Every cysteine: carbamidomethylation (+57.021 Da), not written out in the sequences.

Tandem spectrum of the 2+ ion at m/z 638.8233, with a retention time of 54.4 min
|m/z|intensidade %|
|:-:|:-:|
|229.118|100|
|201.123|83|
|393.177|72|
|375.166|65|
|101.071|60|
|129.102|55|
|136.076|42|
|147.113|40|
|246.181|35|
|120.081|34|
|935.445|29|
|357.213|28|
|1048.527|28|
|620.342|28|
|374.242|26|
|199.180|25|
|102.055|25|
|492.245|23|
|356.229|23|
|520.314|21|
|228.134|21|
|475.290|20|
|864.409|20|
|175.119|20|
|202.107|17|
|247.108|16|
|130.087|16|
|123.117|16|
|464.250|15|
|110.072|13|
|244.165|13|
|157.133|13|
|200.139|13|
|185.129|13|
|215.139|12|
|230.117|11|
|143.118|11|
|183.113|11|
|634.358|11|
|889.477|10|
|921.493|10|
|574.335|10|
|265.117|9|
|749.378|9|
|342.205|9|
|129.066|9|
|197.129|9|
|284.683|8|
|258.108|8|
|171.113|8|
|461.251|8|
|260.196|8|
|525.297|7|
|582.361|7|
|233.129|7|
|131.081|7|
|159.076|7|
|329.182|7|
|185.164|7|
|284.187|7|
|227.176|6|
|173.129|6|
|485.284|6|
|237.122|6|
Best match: VELADDNPYLK (prob. 99%)
Mods: none; Mass error: -2.1 ppm; Protein: Uncharacterized protein (Esi_0455_0006, D7G1P7); Position in protein: 342-352; Taxon: Ectocarpus siliculosus
Peak identities:
- y1, 147.113
- y2, 260.196
- y4, 520.314
- y5, 634.358
- y6, 749.378
- y7, 864.409
- y8, 935.445
- y9, 1048.527
- b2, 229.118
- b3, 342.205
- y1-H2O, 129.102
- y1-NH3, 130.087
- a2, 201.123
- NPY internal, 375.166
- immonium E, 102.055
- immonium Y, 136.076

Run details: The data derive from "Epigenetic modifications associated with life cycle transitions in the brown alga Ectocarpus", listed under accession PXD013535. The sample derives from Ectocarpus siliculosus. Recorded for this sample: strain: Ec32; material: histones from isolated nuclei; extract: acid-extracted histones, SDS-PAGE gel band, protease digest. Digestion protease: trypsin. MS instrument: Q Exactive HF-X | fragmentation: HCD.